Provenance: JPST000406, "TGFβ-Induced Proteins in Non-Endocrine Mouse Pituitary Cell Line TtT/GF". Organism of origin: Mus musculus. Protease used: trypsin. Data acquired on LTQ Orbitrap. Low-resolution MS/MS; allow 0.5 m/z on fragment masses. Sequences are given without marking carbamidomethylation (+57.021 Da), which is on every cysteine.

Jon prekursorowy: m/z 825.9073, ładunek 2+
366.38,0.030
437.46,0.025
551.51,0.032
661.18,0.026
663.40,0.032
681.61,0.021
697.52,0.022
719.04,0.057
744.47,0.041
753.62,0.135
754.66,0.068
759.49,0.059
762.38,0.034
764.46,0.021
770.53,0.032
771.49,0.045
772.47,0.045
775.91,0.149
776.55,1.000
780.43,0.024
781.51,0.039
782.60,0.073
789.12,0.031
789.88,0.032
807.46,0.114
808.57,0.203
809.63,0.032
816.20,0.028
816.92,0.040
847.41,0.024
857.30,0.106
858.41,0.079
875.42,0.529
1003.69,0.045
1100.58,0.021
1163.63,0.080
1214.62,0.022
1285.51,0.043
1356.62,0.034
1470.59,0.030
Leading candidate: ITCLCQVPQNAANR(+6.02)
How sure: confident
Next best: none in contention
Mods: a heavy SILAC label on R14 | Monoisotopic mass: 1649.8073 Da | Share of listed intensity explained: 60% | Bond coverage: 9 of 13 | Protein: Alanine--tRNA ligase, cytoplasmic (Aars1, Q8BGQ7) | Location: 899-912 | Taxon: Mus musculus | Precursor neutral mass: 1649.800 Da
Fragment matches: 776.55 [y(7)] | 875.42 [y(8) or b(7)] | 857.30 [b(7)-H2O] | 1163.63 [y(10)] | 719.04 [y(12)(2+)] | 1003.69 [y(9)] | 1285.51 [b(11)] | 816.92 [precursor-H2O(2+)] | 1356.62 [b(12)] | 551.51 [y(5)] | 1470.59 [b(13)] | 366.38 [y(3)] | 437.46 [y(4)] | 847.41 [a(7)] | 1214.62 [b(10)] | 1100.58 [b(9)]